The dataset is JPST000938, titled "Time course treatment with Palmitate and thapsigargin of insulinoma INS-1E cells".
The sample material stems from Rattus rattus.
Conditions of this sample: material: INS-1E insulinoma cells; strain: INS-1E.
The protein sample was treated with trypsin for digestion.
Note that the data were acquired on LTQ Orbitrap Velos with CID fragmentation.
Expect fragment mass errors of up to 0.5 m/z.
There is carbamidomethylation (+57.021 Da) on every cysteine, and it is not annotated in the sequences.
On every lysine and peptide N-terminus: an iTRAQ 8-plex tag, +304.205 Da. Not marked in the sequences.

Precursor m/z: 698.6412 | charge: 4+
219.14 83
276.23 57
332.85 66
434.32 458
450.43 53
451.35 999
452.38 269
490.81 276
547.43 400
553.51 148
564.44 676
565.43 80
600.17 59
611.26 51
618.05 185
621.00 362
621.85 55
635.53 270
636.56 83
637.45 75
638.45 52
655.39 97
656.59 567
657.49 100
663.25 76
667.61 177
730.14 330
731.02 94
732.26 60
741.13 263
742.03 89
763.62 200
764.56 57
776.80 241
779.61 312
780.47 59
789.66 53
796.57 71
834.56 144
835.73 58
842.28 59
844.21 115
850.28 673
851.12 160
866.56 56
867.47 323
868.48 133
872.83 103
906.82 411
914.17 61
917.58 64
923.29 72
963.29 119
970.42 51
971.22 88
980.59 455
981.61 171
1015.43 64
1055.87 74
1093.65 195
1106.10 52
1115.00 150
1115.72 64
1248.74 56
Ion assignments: y1-17 or b5(2+) 434.32; y1 451.35; b6(2+) 490.81; y2-17 or b7(2+) 547.43; y8(2+) or b2 553.51; y2 564.44; y2 13C 565.43; y9(2+) 618.05; b8(2+) 621.00; y3 635.53; y3 13C 636.56; b9(2+) 656.59; y10(2+) 667.61; b10(2+) 730.14; y11(2+) 741.13; y4 763.62; y4 13C 764.56; y12(2+) 776.80; b11(2+) 779.61; b4 796.57; y5 834.56; y5 13C 835.73; b12(2+) 844.21; y13(2+) 850.28; b5 867.47; b5 13C 868.48; b13(2+) 872.83; y14(2+) 906.82; b14-18(2+) 914.17; b14(2+) 923.29; y15(2+) 963.29; b6 980.59; b6 13C 981.61; y17(2+) 1055.87; b7 1093.65; b18(2+) 1115.00
Candidates: {"M[Oxidation]TENALLFAFVEGTLAQAIK": "confident, 99%"}
Modified residues: oxidation on M1 | Elemental formula: C113[13C]14H207N29[15N]2O36S | Calculated mass: 2790.5451 Da | Error: -3.4 ppm | Share of listed intensity explained: 81% | Backbone bonds with an ion: 17 of 19 | Protein match: Midasin (Mdn1, A0A0G2K9L9) | Protein positions: 807-826